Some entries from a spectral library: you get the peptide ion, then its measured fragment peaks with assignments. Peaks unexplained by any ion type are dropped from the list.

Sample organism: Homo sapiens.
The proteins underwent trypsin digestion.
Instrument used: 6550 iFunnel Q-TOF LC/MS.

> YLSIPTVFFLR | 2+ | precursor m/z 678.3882
136.073 0.55 = immonium Y
175.118 0.32 = y1
249.161 0.42 = a2
277.152 0.35 = b2
346.175 0.93 = b3-H2O
364.183 0.35 = b3
459.258 0.41 = b4-H2O
477.266 0.16 = b4
582.332 0.06 = y4
669.883 0.10 = precursor-NH3(2+)
862.492 0.06 = y7-NH3
879.506 1.00 = y7
1079.621 0.55 = y9
1192.700 0.21 = y10
Confidence: 0.99

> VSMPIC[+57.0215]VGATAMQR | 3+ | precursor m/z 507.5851
133.042 0.29 = immonium C(cam)
159.113 0.24 = a2
187.106 0.76 = b2
253.128 0.26 = y4(2+)
300.135 0.26 = b3-H2O
301.147 0.38 = internal GATA
303.174 0.41 = y2
339.167 0.22 = y6(2+)
358.678 0.26 = y7-H2O(2+)
501.912 0.22 = precursor-NH3(3+)
505.252 0.79 = y4
593.295 0.29 = y11-H2O(2+)
593.791 0.46 = y11-NH3(2+)
598.296 0.27 = internal PIC[+57.0215]VGA
602.300 0.64 = y11(2+)
606.302 0.50 = y5
677.339 0.41 = y6
702.336 0.22 = y13-H2O(2+)
716.346 0.22 = y7-H2O
734.360 1.00 = y7
1016.499 0.21 = b10
Confidence: 0.99

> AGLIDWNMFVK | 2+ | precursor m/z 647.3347
120.077 0.20 = immonium F
129.102 0.30 = y1-H2O
147.109 0.55 = y1
159.090 0.15 = immonium W
242.146 0.63 = b3
327.234 0.43 = a4
355.230 0.14 = b4
524.281 0.18 = y4
583.305 0.17 = y9(2+)
638.328 0.30 = y5
824.408 0.22 = y6
939.431 1.00 = y7
1052.513 0.30 = y8
Confidence: 0.99

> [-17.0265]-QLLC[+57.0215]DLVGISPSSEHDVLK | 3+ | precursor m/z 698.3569
101.070 0.14 = immonium Q
133.041 0.46 = immonium C(cam)
197.129 0.17 = a2
225.125 0.15 = b2
338.206 0.31 = b3
357.210 0.13 = internal VGIS
389.144 0.19 = internal LC[+57.0215]D
506.256 0.29 = y9(2+)
549.769 0.47 = y10(2+)
585.953 0.14 = y16(3+)
586.284 0.16 = y16(3+) 13C
613.266 0.25 = b5
623.649 0.21 = y17(3+)
626.318 0.23 = y12-NH3(2+)
634.825 1.00 = y12(2+)
684.355 0.50 = y13(2+)
726.344 0.19 = b6
798.402 0.21 = y15(2+)
914.455 0.16 = y8
1098.536 0.16 = y10
Confidence: 0.99